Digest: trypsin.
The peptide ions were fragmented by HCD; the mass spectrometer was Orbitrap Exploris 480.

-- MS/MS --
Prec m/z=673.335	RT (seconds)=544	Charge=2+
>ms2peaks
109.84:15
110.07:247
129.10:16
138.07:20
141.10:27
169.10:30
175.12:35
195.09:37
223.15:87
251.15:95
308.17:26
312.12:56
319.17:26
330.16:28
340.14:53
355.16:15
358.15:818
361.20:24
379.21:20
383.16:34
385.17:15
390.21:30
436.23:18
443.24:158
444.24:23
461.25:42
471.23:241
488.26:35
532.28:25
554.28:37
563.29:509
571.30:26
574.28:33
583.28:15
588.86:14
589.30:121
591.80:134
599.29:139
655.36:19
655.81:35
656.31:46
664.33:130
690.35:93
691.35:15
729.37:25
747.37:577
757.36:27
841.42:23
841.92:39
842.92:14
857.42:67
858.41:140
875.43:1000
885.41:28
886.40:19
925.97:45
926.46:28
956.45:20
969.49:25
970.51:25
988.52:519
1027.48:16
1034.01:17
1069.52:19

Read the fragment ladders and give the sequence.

The neutral mass calculated from the precursor m/z 673.335 and charge 2+ is 1344.655 Da.

y series, read from the C-terminus, starting from water plus a proton (19.018):
y1 175.12: +156.10 = R
y3 319.17: +144.05 = possibly G + S
y4 390.21: +71.04 = A
y5 461.25: +71.04 = A
y6 532.28: +71.03 = A
y7 589.30: +57.02 = G
y8 690.35: +101.05 = T
y9 747.37: +57.02 = G
y10 875.43: +128.06 = Q
y11 988.52: +113.09 = L/I
What is left from the last y ion to MH+: 357.14 = a gap that this step does not resolve

Starting from a proton (1.007), the b series reads from the N-terminus:
b ion 358.15: +357.14 = a gap that this step does not resolve
b ion 471.23: +113.08 = L/I
b ion 599.29: +128.06 = Q
b ion 656.31: +57.02 = G
b ion 757.36: +101.05 = T
b ion 885.41: +128.05 = possibly Q, or A + G
b ion 956.45: +71.04 = A

Combined: <gap 357.14>LQGTGAAA<gap 144.05>R. These steps give only the mass of each gap. Each L may be isoleucine.

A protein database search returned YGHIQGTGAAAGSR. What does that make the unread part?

Gap 357.14 -> YGH (357.144)
Gap 144.05 -> GS (144.053)
The whole peptide comes to 1344.653 Da, against 1344.655 measured.

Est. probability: 99%
Marked peaks: immonium H at 110.07 | y1+ at 175.12 | int(GH) at 195.09 | int(HI-CO) at 223.15 | int(HI) at 251.15 | int(GHI) at 308.17 | y3+ at 319.17 | a3+ at 330.16 | b3-H2O+ at 340.14 | b3+ at 358.15 | int(HIQ) at 379.21 | y4+ at 390.21 | int(GHIQ) at 436.23 | y5-H2O+ at 443.24 | y5+ at 461.25 | b4+ at 471.23 | y6+ at 532.28 | y12-H2O++ at 554.28 | y12++ at 563.29 | y7-H2O+ at 571.30 | y13-NH3++ at 583.28 | y7+ at 589.30 | y13++ at 591.80 | b5+ at 599.29 | b6+ at 656.31 | prec-H2O++ at 664.33 | y8+ at 690.35 | y9-H2O+ at 729.37 | y9+ at 747.37 | b7+ at 757.36 | y10-H2O+ at 857.42 | y10-NH3+ at 858.41 | y10+ at 875.43 | b9+ at 885.41 | b10+ at 956.45 | y11-H2O+ at 970.51 | y11+ at 988.52